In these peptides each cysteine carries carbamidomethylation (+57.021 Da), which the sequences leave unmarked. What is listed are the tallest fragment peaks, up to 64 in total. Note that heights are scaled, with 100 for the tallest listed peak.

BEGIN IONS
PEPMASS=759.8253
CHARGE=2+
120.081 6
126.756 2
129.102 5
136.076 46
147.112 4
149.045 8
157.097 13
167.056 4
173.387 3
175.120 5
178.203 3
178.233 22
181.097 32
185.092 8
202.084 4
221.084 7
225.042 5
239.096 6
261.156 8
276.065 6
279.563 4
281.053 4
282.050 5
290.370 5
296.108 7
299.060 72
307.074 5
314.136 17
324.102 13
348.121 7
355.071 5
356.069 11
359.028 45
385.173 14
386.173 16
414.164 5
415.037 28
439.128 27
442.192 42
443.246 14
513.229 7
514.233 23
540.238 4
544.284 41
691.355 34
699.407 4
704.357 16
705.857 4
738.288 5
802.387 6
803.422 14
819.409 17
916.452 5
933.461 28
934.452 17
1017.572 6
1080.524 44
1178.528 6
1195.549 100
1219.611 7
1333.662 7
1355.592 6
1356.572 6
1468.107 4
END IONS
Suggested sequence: YCDFNQFTGPNR, probability 99%
PTMs: only the fixed ones; Matched intensity: 41%; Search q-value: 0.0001
Peak annotations: y10 at 1195.549; imm(Y) at 136.076; y9 at 1080.524; y5 at 544.284; y6 at 691.355; y8 at 933.461; b3 at 439.128; y7 at 819.409; b2 at 324.102; a2 at 296.108; y11 at 1355.592; int CD at 276.065; y7-NH3 at 802.387; y10-NH3 at 1178.528; imm(F) at 120.081; y1 at 175.120

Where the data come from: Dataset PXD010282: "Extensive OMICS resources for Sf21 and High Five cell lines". Organisms in this study: Spodoptera frugiperda and Trichoplusia ni. Recorded for this sample: strain: High Five; material: cells; extract: tryptic peptides, high pH reversed-phase prefractionated; method: MaxQuant Andromeda peak list, HCD FTMS. The proteins were cleaved with trypsin. Peaks come from MaxQuant's processed lists, in which most multiply charged fragments are given as 1+.